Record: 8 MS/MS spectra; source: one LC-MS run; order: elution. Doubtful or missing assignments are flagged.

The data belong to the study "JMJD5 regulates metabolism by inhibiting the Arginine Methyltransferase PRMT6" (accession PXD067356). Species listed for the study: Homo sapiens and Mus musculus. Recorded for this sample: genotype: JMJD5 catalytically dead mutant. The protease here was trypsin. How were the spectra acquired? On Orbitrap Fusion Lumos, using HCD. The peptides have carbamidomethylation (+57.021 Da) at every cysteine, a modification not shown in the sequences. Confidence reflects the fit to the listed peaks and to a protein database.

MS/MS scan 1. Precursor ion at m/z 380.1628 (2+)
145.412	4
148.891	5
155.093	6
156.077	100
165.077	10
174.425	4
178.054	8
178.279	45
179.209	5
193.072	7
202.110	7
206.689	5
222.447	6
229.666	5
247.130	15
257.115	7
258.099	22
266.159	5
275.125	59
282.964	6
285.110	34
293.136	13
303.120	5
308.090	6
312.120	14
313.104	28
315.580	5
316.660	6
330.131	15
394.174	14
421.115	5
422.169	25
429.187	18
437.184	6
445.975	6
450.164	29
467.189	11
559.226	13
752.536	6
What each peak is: -
Top candidate: unidentified

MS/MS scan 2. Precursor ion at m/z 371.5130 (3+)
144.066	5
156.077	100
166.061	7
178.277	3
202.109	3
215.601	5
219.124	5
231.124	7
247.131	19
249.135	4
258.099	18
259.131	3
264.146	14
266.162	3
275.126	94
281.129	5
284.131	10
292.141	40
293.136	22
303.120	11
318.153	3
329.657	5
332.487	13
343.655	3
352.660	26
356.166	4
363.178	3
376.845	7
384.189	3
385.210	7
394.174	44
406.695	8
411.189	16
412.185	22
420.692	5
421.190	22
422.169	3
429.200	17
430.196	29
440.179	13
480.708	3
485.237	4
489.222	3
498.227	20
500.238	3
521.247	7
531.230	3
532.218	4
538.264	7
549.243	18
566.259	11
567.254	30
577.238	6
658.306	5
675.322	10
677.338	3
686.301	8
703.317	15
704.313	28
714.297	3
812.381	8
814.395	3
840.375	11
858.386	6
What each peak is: 275.126 is b6-17^2; 549.243 is b6-17; 675.322 is y5; 406.695 is y6^2; 812.381 is y6; 521.247 is y9^2
Top candidate: ASAAHQDWAR
Conf.: tentative

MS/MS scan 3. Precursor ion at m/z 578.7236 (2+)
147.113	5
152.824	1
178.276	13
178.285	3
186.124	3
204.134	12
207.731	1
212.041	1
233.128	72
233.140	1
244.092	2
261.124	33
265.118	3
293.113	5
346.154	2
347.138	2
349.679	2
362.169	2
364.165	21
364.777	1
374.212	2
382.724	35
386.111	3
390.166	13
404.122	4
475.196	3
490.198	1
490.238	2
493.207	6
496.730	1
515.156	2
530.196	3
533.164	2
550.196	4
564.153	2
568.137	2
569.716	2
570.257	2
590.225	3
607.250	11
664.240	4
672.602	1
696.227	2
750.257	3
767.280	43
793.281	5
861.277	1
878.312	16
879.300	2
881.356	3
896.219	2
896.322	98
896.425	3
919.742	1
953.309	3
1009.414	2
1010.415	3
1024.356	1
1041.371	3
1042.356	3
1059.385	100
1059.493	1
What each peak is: -
Top candidate: unknown

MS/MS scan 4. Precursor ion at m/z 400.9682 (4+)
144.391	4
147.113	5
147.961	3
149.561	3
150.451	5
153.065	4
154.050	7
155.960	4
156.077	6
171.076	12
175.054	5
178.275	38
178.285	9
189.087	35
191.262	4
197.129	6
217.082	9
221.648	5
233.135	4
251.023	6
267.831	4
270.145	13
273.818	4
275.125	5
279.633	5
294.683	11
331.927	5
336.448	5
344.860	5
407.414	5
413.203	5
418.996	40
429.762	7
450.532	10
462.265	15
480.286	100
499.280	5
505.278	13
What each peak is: -
Top candidate: none found

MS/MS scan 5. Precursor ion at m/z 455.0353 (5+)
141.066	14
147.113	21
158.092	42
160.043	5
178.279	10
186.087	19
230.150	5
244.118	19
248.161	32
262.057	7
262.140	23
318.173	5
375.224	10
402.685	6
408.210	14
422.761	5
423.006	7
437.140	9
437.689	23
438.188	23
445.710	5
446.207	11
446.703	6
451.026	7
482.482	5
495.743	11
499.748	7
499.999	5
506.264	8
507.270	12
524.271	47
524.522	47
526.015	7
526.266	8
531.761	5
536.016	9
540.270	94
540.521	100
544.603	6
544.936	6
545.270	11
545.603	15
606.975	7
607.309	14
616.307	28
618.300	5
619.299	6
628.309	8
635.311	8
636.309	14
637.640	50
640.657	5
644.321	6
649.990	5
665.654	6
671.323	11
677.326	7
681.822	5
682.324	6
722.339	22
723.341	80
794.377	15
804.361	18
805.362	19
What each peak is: -
Top candidate: not identified

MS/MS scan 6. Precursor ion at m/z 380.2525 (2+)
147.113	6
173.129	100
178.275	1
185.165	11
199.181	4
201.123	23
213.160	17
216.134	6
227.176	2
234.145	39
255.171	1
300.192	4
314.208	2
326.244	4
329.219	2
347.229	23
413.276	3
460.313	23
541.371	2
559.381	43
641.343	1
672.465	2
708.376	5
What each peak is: 173.129 is a2; 559.381 is y5; 234.145 is y2; 201.123 is b2; 347.229 is y3; 460.313 is y4; 213.160 is LV internal; 185.165 is LV-28 internal; 216.134 is y2-18; 147.113 is y1; 300.192 is b3; 326.244 is LVL internal; 199.181 is LI-28 internal; 413.276 is b4; 227.176 is LI internal; 672.465 is y6; 329.219 is y3-18; 314.208 is LIS internal; 541.371 is y5-18
Top candidate: SLVLISK
Conf.: good
Modified residues: none; Monoisotopic mass: 758.4902 Da; Error: +0.3 ppm

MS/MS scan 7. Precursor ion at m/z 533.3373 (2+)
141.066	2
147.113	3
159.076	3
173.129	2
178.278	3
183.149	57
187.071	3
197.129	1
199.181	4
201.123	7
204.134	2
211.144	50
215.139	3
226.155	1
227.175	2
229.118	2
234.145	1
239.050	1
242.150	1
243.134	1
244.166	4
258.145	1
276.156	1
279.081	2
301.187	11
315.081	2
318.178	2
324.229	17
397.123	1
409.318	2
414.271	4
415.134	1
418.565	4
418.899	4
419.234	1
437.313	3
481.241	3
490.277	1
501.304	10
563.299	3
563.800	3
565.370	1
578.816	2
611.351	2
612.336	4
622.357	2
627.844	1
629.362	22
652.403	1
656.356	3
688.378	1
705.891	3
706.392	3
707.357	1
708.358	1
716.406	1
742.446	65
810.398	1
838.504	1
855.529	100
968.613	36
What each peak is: -
Top candidate: unidentified

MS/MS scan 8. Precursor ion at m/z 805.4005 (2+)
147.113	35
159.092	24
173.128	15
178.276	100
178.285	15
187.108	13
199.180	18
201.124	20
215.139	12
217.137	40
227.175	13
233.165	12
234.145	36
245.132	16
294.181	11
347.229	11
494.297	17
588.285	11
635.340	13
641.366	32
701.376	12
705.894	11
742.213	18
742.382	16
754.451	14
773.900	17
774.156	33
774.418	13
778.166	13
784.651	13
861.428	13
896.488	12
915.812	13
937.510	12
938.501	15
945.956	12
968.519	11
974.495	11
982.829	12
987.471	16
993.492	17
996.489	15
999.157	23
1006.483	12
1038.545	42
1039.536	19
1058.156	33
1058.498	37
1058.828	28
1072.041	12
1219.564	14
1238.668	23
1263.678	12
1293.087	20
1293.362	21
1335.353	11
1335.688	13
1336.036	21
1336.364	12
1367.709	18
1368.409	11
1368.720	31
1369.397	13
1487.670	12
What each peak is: -
Top candidate: not identified